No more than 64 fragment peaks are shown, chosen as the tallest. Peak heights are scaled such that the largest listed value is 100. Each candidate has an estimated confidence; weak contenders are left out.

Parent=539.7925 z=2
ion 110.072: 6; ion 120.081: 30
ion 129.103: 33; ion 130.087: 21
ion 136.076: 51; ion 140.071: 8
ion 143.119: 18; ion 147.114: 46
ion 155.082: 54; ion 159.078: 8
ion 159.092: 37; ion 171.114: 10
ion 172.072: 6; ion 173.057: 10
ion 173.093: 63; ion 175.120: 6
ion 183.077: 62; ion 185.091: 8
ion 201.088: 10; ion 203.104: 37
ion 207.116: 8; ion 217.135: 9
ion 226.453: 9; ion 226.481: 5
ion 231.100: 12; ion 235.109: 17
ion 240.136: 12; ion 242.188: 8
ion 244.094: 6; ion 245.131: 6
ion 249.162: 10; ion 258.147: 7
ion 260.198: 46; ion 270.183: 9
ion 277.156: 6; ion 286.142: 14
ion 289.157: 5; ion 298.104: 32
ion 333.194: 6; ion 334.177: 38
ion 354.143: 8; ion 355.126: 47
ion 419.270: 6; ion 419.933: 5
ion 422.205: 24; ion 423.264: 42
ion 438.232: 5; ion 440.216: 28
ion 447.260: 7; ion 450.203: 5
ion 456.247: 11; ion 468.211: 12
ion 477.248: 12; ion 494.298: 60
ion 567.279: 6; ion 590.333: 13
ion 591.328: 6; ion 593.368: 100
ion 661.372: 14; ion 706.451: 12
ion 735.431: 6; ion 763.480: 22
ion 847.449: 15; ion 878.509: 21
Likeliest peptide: EADGIVAYLK
ID confidence: 95%
Modifications: none
Theoretical neutral mass: 1077.5706 Da
Cleavages seen: 8 of 9
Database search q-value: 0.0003
Measured neutral mass: 1077.570 Da
Order not fixed by the main ion series: E1-A2
Ions assigned: y1 = 147.114; y2 = 260.198; y3 = 423.264; y4 = 494.298; y5 = 593.368; y6 = 706.451; y7 = 763.480; y8 = 878.509; b2 = 201.088; y1-H2O = 129.103; y1-NH3 = 130.087; y2-H2O = 242.188; b2-H2O = 183.077; b3-H2O = 298.104; b4-H2O = 355.126; b5-H2O = 468.211; b6-H2O = 567.279; a2 = 173.093; internal GI-CO = 143.119; internal GI = 171.114; internal DG = 173.057; internal AY-CO = 207.116; internal AY = 235.109; internal ADG = 244.094; internal YL-CO = 249.162; internal GIV = 270.183; internal YL = 277.156; internal DGI = 286.142; internal VAY = 334.177; internal IVAY = 447.260; imm(Y) = 136.076

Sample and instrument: The sample was digested using trypsin. Peptide fragmentation: HCD.